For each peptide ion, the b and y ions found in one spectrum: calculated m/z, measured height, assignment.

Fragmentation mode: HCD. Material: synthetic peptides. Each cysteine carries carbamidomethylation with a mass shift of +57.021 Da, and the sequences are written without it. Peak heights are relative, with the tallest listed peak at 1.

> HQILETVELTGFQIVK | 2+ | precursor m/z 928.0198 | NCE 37
MZ=147.11|INT=0.18 (y(1))
MZ=246.18|INT=0.21 (y(2))
MZ=266.12|INT=1.00 (b(2))
MZ=359.27|INT=0.15 (y(3))
MZ=379.21|INT=0.60 (b(3))
MZ=487.32|INT=0.14 (y(4))
MZ=492.29|INT=0.13 (b(4))
MZ=621.34|INT=0.14 (b(5))
MZ=691.41|INT=0.12 (y(6))
MZ=722.38|INT=0.12 (b(6))
MZ=792.46|INT=0.13 (y(7))
MZ=905.55|INT=0.12 (y(8))
MZ=950.49|INT=0.38 (b(8))
MZ=1034.59|INT=0.09 (y(9))
MZ=1063.58|INT=0.11 (b(9))

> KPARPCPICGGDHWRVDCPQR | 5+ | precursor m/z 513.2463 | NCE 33
MZ=175.12|INT=0.12 (y(1))
MZ=400.23|INT=0.07 (y(3))
MZ=418.54|INT=0.12 (y(9)+++)
MZ=460.76|INT=0.03 (b(8)++)
MZ=465.73|INT=0.04 (y(7)++)
MZ=494.89|INT=0.06 (y(12)+++)
MZ=548.24|INT=0.18 (y(13)+++)
MZ=558.77|INT=0.19 (y(8)++)
MZ=560.26|INT=0.30 (y(4))
MZ=618.28|INT=0.07 (y(15)+++)
MZ=627.30|INT=0.44 (y(9)++)
MZ=655.31|INT=0.04 (b(12)++)
MZ=675.29|INT=0.03 (y(5))
MZ=684.81|INT=0.06 (y(10)++)
MZ=713.33|INT=0.14 (y(11)++)
MZ=741.84|INT=0.49 (y(12)++)
MZ=774.36|INT=0.04 (y(6))
MZ=779.69|INT=0.13 (y(19)+++)
MZ=821.85|INT=1.00 (y(13)++)
MZ=878.39|INT=0.06 (y(14)++)
MZ=926.92|INT=0.08 (y(15)++)

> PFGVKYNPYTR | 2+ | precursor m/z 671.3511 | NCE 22
MZ=175.12|INT=0.17 (y(1))
MZ=245.13|INT=0.25 (b(2))
MZ=302.15|INT=0.35 (b(3))
MZ=401.22|INT=0.78 (b(4))
MZ=471.25|INT=0.08 (y(7)++)
MZ=529.31|INT=0.31 (b(5))
MZ=536.28|INT=0.27 (y(4))
MZ=549.29|INT=0.81 (y(9)++)
MZ=622.82|INT=0.63 (y(10)++)
MZ=650.33|INT=0.47 (y(5))
MZ=692.38|INT=0.24 (b(6))
MZ=806.42|INT=0.19 (b(7))
MZ=813.39|INT=1.00 (y(6))
MZ=941.48|INT=0.96 (y(7))
MZ=1040.55|INT=0.10 (y(8))
MZ=1097.57|INT=0.43 (y(9))
MZ=1167.58|INT=0.07 (b(10))
MZ=1244.64|INT=0.05 (y(10))

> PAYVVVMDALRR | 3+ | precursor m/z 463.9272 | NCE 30
MZ=169.10|INT=0.52 (b(2))
MZ=175.12|INT=0.18 (y(1))
MZ=222.66|INT=0.01 (y(3)++)
MZ=258.17|INT=0.27 (y(4)++)
MZ=315.69|INT=0.02 (y(5)++)
MZ=331.22|INT=0.01 (y(2))
MZ=332.16|INT=0.19 (b(3))
MZ=381.21|INT=0.04 (y(6)++)
MZ=430.74|INT=0.15 (y(7)++)
MZ=444.30|INT=0.01 (y(3))
MZ=480.28|INT=0.44 (y(8)++)
MZ=515.34|INT=0.11 (y(4))
MZ=529.81|INT=0.44 (y(9)++)
MZ=611.34|INT=1.00 (y(10)++)
MZ=629.37|INT=0.01 (b(6))
MZ=630.37|INT=0.03 (y(5))
MZ=646.86|INT=0.87 (y(11)++)
MZ=761.41|INT=0.03 (y(6))
MZ=860.48|INT=0.02 (y(7))
MZ=959.55|INT=0.02 (y(8))
MZ=1058.61|INT=0.01 (y(9))

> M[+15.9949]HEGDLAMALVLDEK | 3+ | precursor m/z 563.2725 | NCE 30
MZ=147.11|INT=0.19 (y(1))
MZ=276.16|INT=0.31 (y(2))
MZ=285.10|INT=0.03 (b(2))
MZ=350.14|INT=0.04 (b(6)++)
MZ=385.66|INT=0.18 (b(7)++)
MZ=391.18|INT=0.27 (y(3))
MZ=414.14|INT=0.03 (b(3))
MZ=451.18|INT=0.17 (b(8)++)
MZ=459.75|INT=0.02 (y(8)++)
MZ=486.70|INT=0.16 (b(9)++)
MZ=504.27|INT=0.50 (y(4))
MZ=586.19|INT=0.20 (b(5))
MZ=603.33|INT=0.74 (y(5))
MZ=609.33|INT=0.02 (y(11)++)
MZ=699.28|INT=0.46 (b(6))
MZ=702.36|INT=0.02 (y(13)++)
MZ=716.42|INT=0.68 (y(6))
MZ=770.31|INT=1.00 (b(7))
MZ=787.46|INT=0.70 (y(7))
MZ=901.35|INT=0.28 (b(8))
MZ=918.50|INT=0.28 (y(8))
MZ=972.39|INT=0.29 (b(9))
MZ=989.53|INT=0.08 (y(9))
MZ=1085.48|INT=0.08 (b(10))

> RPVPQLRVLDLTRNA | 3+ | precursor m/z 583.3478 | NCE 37
MZ=204.10|INT=0.08 (y(2))
MZ=353.23|INT=0.19 (b(3))
MZ=424.27|INT=0.17 (b(7)++)
MZ=461.25|INT=0.10 (y(4))
MZ=530.34|INT=0.20 (b(9)++)
MZ=574.33|INT=0.59 (y(5))
MZ=578.34|INT=0.34 (b(5))
MZ=587.86|INT=1.00 (b(10)++)
MZ=644.40|INT=0.21 (b(11)++)
MZ=689.36|INT=0.26 (y(6))
MZ=694.92|INT=0.23 (b(12)++)
MZ=698.41|INT=0.38 (y(12)++)
MZ=747.94|INT=0.11 (y(13)++)
MZ=796.47|INT=0.94 (y(14)++)
MZ=802.44|INT=0.25 (y(7))
MZ=901.51|INT=0.20 (y(8))

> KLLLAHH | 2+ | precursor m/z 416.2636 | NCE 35
MZ=156.08|INT=1.00 (y(1))
MZ=242.19|INT=0.02 (b(2))
MZ=293.14|INT=0.04 (y(2))
MZ=364.17|INT=0.03 (y(3))
MZ=477.26|INT=0.03 (y(4))
MZ=539.39|INT=0.02 (b(5))
MZ=590.34|INT=0.06 (y(5))
MZ=703.42|INT=0.05 (y(6))

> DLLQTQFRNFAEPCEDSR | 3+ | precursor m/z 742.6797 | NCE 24
MZ=175.12|INT=0.02 (y(1))
MZ=229.12|INT=0.55 (b(2))
MZ=262.15|INT=0.19 (y(2))
MZ=333.63|INT=0.02 (y(5)++)
MZ=342.20|INT=0.24 (b(3))
MZ=377.18|INT=0.04 (y(3))
MZ=382.16|INT=0.60 (y(6)++)
MZ=446.68|INT=0.03 (y(7)++)
MZ=470.26|INT=0.08 (b(4))
MZ=501.77|INT=0.02 (b(8)++)
MZ=506.22|INT=0.03 (y(4))
MZ=555.73|INT=0.01 (y(9)++)
MZ=558.79|INT=0.05 (b(9)++)
MZ=571.31|INT=0.06 (b(5))
MZ=632.33|INT=0.18 (b(10)++)
MZ=666.25|INT=0.06 (y(5))
MZ=667.85|INT=0.09 (b(11)++)
MZ=690.80|INT=0.12 (y(11)++)
MZ=699.37|INT=0.04 (b(6))
MZ=732.37|INT=0.11 (b(12)++)
MZ=763.30|INT=1.00 (y(6))
MZ=828.37|INT=0.23 (y(13)++)
MZ=846.44|INT=0.03 (b(7))
MZ=878.89|INT=0.84 (y(14)++)
MZ=892.35|INT=0.23 (y(7))
MZ=942.92|INT=0.75 (y(15)++)
MZ=963.38|INT=0.18 (y(8))
MZ=982.94|INT=0.02 (b(16)++)
MZ=999.46|INT=0.40 (y(16)++)
MZ=1002.54|INT=0.04 (b(8))
MZ=1110.45|INT=0.02 (y(9))
MZ=1116.58|INT=0.06 (b(9))
MZ=1224.49|INT=0.03 (y(10))
MZ=1263.65|INT=0.03 (b(10))
MZ=1334.69|INT=0.04 (b(11))
MZ=1463.73|INT=0.14 (b(12))

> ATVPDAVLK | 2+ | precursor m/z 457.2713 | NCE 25
MZ=147.11|INT=0.01 (y(1))
MZ=173.09|INT=0.14 (b(2))
MZ=260.20|INT=0.02 (y(2))
MZ=272.16|INT=0.01 (b(3))
MZ=273.17|INT=0.01 (y(5)++)
MZ=321.69|INT=0.18 (y(6)++)
MZ=359.27|INT=0.01 (y(3))
MZ=371.23|INT=0.13 (y(7)++)
MZ=430.30|INT=0.04 (y(4))
MZ=545.33|INT=0.02 (y(5))
MZ=642.38|INT=1.00 (y(6))
MZ=741.45|INT=0.19 (y(7))
MZ=842.50|INT=0.01 (y(8))

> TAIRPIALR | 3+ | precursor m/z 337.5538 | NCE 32
MZ=173.09|INT=0.09 (b(2))
MZ=175.12|INT=0.33 (y(1))
MZ=221.64|INT=0.01 (b(4)++)
MZ=285.19|INT=0.09 (y(5)++)
MZ=288.20|INT=0.04 (y(2))
MZ=359.24|INT=0.13 (y(3))
MZ=363.24|INT=0.14 (y(6)++)
MZ=419.78|INT=0.85 (y(7)++)
MZ=442.28|INT=0.02 (b(4))
MZ=455.30|INT=1.00 (y(8)++)
MZ=472.32|INT=0.07 (y(4))
MZ=569.38|INT=0.78 (y(5))

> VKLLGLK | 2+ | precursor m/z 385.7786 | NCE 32
MZ=147.11|INT=0.31 (y(1))
MZ=228.17|INT=0.12 (b(2))
MZ=260.20|INT=0.12 (y(2))
MZ=317.22|INT=0.41 (y(3))
MZ=336.24|INT=0.19 (y(6)++)
MZ=341.25|INT=0.04 (b(3))
MZ=430.30|INT=0.39 (y(4))
MZ=511.36|INT=0.02 (b(5))
MZ=543.39|INT=1.00 (y(5))
MZ=624.44|INT=0.01 (b(6))
MZ=671.48|INT=0.50 (y(6))